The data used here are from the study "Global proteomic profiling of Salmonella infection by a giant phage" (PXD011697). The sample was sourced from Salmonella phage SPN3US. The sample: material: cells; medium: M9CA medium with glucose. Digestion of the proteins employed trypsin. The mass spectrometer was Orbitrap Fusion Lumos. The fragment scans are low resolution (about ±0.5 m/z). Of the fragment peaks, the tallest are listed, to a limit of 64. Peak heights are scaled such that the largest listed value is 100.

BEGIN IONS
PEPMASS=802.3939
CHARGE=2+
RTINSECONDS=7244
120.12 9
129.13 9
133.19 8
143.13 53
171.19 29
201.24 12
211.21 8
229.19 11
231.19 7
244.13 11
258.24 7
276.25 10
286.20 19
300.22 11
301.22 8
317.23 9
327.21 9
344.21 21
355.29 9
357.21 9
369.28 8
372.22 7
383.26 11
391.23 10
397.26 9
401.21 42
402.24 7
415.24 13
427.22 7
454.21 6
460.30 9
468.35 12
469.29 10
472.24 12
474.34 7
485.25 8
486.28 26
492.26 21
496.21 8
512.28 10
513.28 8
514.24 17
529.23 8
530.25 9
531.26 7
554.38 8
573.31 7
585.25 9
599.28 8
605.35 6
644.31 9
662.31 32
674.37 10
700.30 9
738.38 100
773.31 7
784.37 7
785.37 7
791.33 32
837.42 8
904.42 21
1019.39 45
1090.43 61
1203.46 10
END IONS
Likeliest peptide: GIDDLADIEGLTDEK
Est. probability: 0.90
Explained intensity: 54%
Bonds covered: 12 of 14
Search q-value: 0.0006
Peak identities: y1-18 129.13; a2 143.13; b2 171.19; y2 276.25; b3 286.20; b4-18 383.26; y3 391.23; b4 401.21; b4 13C 402.24; y4-18 474.34; a5 486.28; y4 492.26; b5-18 496.21; b5 514.24; b6 585.25; y5 605.35; y6-18 644.31; y6 662.31; b7 700.30; y7-18 773.31; a8 785.37; y7 791.33; y8 904.42; y9 1019.39; y10 1090.43; y11 1203.46